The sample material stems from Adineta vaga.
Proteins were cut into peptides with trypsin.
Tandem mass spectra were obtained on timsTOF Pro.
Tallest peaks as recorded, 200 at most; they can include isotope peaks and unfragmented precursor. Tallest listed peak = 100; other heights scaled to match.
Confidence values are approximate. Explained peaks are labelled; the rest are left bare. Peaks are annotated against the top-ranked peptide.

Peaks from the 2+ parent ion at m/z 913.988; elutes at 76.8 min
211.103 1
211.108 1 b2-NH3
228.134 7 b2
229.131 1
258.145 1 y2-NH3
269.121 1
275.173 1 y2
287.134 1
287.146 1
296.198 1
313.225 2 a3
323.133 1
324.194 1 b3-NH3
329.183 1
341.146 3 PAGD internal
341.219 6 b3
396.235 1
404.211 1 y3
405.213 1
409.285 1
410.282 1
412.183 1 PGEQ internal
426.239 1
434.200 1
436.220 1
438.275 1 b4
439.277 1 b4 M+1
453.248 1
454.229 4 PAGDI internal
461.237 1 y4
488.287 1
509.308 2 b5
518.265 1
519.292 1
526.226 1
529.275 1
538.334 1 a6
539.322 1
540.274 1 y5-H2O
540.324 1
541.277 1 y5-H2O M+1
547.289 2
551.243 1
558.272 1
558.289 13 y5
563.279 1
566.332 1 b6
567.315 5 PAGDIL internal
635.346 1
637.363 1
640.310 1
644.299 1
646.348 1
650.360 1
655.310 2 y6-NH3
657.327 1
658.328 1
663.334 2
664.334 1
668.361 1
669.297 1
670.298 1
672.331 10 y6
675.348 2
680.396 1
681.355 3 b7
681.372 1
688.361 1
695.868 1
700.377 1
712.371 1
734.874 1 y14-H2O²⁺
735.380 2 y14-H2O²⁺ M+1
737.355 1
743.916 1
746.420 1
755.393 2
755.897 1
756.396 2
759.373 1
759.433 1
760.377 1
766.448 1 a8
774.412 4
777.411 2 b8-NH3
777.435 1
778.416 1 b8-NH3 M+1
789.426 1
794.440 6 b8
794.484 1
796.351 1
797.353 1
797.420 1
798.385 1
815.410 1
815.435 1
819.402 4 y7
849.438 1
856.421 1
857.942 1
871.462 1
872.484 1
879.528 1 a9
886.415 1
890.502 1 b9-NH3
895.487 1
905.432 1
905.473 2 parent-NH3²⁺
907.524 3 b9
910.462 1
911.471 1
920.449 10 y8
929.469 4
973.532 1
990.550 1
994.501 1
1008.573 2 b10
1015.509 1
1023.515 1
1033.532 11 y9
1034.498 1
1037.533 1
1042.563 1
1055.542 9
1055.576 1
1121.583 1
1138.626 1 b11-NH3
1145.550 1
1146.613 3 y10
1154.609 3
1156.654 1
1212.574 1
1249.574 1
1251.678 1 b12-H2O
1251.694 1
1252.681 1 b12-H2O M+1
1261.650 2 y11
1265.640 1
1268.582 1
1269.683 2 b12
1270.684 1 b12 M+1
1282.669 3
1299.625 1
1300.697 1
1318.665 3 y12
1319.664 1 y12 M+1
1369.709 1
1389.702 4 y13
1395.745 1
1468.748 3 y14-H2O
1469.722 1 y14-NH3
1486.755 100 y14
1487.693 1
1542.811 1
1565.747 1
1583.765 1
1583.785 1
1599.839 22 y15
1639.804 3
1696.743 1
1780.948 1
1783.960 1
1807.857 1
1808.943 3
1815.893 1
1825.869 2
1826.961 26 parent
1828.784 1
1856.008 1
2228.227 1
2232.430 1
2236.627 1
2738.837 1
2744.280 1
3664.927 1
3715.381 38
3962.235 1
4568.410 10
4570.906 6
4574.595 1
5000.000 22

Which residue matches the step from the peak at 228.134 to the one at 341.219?
Observed 113.085, residue mass 113.084, matched to leucine or isoleucine (L/I).

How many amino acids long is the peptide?
It has 17 residues.

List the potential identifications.
LNIPAGDILTFNPGEQK
P(correct): 99%

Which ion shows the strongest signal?
The peak at m/z 1486.755 is y14: the last 14 residues (PAGDILTFNPGEQK), charge 1+.

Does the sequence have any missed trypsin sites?
No.